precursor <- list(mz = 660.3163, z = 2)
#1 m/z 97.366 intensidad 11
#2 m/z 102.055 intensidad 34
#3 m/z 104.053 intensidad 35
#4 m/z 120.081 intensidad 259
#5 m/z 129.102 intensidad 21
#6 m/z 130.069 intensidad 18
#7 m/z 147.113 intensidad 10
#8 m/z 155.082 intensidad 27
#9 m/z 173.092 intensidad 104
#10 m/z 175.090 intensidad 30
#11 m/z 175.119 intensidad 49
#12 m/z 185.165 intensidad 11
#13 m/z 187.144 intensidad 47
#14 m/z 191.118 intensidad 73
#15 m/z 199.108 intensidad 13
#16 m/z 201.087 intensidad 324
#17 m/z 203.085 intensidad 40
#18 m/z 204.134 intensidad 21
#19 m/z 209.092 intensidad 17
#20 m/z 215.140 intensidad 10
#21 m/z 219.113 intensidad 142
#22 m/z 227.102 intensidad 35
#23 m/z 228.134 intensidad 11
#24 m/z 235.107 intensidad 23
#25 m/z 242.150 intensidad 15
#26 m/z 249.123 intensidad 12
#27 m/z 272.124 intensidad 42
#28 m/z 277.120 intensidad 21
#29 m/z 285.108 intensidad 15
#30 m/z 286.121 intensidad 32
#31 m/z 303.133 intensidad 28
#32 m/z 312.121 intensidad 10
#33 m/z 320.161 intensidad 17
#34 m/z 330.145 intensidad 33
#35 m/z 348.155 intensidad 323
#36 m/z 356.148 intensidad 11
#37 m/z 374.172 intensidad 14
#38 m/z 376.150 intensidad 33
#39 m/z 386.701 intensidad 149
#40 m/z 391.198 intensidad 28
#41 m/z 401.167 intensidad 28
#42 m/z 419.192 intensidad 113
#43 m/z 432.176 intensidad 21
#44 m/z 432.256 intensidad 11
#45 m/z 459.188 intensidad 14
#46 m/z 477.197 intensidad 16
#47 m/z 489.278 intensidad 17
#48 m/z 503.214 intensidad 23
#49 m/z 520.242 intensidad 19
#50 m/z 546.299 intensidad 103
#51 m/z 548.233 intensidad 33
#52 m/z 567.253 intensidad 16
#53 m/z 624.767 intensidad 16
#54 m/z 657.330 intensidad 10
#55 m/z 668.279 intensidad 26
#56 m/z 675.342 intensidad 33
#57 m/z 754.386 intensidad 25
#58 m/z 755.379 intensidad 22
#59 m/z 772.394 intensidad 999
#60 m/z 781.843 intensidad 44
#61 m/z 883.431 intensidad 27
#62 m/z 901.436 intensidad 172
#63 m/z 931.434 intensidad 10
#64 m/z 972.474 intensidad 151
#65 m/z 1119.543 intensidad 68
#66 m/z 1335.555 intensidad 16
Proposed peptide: AEFAEPEGGGSLR
Confidence: 99%
Precursor mass error: +2.0 ppm
Explained intensity: 82%
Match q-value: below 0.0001
Protein match: L-threonine dehydratase (ilvA, A1AZB5)
Protein positions: 202-214
Protein's organism: Paracoccus denitrificans
Measured neutral mass: 1318.618 Da
Interpreted peaks: y1 at 175.119, y4 at 432.256, y5 at 489.278, y6 at 546.299, y7 at 675.342, y8 at 772.394, y8^2 at 386.701, y9 at 901.436, y10 at 972.474, y11 at 1119.543, b2 at 201.087, b3 at 348.155, b4 at 419.192, b5 at 548.233, y7-H2O at 657.330, y8-H2O at 754.386, y9-H2O at 883.431, b3-H2O at 330.145, a2 at 173.092, a3 at 320.161, a4 at 391.198, a5 at 520.242, int. FA-CO at 191.118, int. EP-CO at 199.108, int. EP-H2O at 209.092, int. FA at 219.113, int. EP at 227.102, int. EF-CO at 249.123, int. EF at 277.120, int. EPE at 356.148, int. EFAE at 477.197, E immonium at 102.055, F immonium at 120.081

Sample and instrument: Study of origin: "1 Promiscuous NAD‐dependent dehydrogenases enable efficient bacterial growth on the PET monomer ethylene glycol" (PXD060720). Sample source (organism): Paracoccus denitrificans SD1. Conditions of this sample: material: cells. For digestion, trypsin was used. Fragmentation was carried out by HCD, with Orbitrap Exploris 480 as the instrument.